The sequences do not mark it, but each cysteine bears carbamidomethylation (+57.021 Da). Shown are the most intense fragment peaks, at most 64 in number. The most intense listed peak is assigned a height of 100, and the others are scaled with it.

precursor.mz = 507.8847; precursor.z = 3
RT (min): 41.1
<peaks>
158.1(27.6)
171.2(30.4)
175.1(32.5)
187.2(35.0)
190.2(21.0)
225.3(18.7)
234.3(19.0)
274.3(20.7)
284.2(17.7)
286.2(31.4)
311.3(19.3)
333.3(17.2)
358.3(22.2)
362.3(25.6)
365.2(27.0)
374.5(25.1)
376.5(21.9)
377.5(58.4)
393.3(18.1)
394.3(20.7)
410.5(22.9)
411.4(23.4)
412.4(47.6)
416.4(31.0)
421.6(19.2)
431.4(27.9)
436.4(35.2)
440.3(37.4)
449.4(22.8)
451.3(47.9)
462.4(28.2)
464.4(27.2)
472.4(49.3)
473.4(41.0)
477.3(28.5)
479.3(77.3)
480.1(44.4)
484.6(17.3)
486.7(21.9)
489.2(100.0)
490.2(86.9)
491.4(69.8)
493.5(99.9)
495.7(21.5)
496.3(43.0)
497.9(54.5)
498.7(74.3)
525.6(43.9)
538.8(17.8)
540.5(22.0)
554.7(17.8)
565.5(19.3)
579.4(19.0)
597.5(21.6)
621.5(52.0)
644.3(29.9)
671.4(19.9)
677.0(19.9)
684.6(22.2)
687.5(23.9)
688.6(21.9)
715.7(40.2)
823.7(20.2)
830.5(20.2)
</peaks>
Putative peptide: (+43.01)-HSGDFGADAQGAMSK
How sure: strong
PTMs: carbamylation on the N-terminus
Elemental formula: C61H92N20O24S
Theoretical neutral mass: 1520.6314 Da
Precursor error: +0.6 ppm
Explained intensity: 18%
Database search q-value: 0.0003
Taxon: Mus musculus
Order not fixed by the main ion series: S2-G6, S14-K15
Interpreted peaks: 493.5 [y(5)], 621.5 [y(6)], 451.3 [b(9)^2+], 436.4 [y(4)], 644.3 [b(6)], 365.2 [y(3)], 358.3 [b(7)^2+], 830.5 [b(8)], 671.4 [y(14)^2+], 579.4 [b(12)^2+], 234.3 [y(2)]

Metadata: This sample is of Mus musculus origin. The sample: strain: C57BL/6J; material: soleus muscle; treatment: spaceflight. Digestion protease: trypsin. The experiment used LTQ Orbitrap Elite as its mass spectrometer. Fragments were measured at unit resolution, so match them within 0.5 m/z.